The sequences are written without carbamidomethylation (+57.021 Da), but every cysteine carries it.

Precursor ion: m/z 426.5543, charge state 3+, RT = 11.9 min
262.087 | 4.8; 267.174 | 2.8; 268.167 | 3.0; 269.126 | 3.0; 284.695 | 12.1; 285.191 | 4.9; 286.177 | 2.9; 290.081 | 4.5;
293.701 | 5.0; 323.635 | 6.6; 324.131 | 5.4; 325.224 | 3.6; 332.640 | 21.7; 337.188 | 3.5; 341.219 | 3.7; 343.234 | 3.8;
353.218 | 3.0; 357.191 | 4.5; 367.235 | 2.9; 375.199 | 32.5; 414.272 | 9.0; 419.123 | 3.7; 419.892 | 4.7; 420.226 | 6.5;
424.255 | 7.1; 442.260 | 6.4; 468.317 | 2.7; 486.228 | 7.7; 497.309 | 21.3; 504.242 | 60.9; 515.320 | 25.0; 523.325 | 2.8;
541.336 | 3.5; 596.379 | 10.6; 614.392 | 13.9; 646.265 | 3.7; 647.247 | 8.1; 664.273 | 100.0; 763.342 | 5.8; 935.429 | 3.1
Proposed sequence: TKLATVCEEAR (0.99)
Monoisotopic mass: 1276.6445 Da | Error: -2.7 ppm | Bonds covered: 6 of 10 | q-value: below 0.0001 | Protein match: Lipoyl synthase (lipA, Q1D4N0) | Taxon: Myxococcus xanthus | Residues the ladder does not order: T1-L3, E9-R11
What each peak is:
262.087 | 4.8 int. CE-28; 267.174 | 2.8 ?; 268.167 | 3.0 int. LAT-18; 269.126 | 3.0 ?; 284.695 | 12.1 ?; 285.191 | 4.9 ?; 286.177 | 2.9 int. LAT; 290.081 | 4.5 int. CE;
293.701 | 5.0 ?; 323.635 | 6.6 y5-18(2+); 324.131 | 5.4 ?; 325.224 | 3.6 b3-18; 332.640 | 21.7 y5(2+); 337.188 | 3.5 ?; 341.219 | 3.7 ?; 343.234 | 3.8 b3;
353.218 | 3.0 ?; 357.191 | 4.5 y3-18; 367.235 | 2.9 ?; 375.199 | 32.5 y3; 414.272 | 9.0 b4; 419.123 | 3.7 int. CEE; 419.892 | 4.7 ?; 420.226 | 6.5 ?;
424.255 | 7.1 ?; 442.260 | 6.4 ?; 468.317 | 2.7 ?; 486.228 | 7.7 y4-18; 497.309 | 21.3 b5-18; 504.242 | 60.9 y4; 515.320 | 25.0 b5; 523.325 | 2.8 ?;
541.336 | 3.5 ?; 596.379 | 10.6 b6-18; 614.392 | 13.9 b6; 646.265 | 3.7 y5-18; 647.247 | 8.1 y5-17; 664.273 | 100.0 y5; 763.342 | 5.8 y6; 935.429 | 3.1 y8

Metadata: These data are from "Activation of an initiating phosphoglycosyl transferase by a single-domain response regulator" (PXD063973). The sample comes from Myxococcus xanthus DK 1622. Recorded for this sample: strain: DK1622 background; material: cells. The digest was prepared with trypsin. The fragmentation method was HCD, and the measurements were made on Orbitrap Exploris 480.